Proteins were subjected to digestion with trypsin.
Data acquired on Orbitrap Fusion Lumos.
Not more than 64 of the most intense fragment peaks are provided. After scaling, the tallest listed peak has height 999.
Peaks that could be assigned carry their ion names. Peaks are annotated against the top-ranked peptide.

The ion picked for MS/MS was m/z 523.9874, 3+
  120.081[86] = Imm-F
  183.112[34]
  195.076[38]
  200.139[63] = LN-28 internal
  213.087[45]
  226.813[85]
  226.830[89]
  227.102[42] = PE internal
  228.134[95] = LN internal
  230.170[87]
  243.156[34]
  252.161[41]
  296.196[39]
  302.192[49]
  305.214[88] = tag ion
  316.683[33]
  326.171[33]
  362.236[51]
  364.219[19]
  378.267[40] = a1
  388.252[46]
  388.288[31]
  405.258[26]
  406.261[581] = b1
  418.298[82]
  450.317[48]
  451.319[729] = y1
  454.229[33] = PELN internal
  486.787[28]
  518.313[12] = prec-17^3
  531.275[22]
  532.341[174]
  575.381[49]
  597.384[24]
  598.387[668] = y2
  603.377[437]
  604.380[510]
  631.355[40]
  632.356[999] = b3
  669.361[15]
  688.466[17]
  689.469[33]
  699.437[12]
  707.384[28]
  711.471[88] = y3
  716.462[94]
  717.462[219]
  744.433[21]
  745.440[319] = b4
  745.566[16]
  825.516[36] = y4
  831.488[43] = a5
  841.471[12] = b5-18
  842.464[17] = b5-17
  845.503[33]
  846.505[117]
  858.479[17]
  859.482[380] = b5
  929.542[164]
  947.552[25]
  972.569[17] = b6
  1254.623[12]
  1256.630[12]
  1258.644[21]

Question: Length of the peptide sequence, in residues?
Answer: Residues: 8.

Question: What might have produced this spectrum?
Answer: (tmtpro)-TPELNLFK(tmtpro) (0.99)

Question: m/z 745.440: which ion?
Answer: m/z 745.440 is labelled b4, which refers to the first 4 residues (TPEL), charge 1+.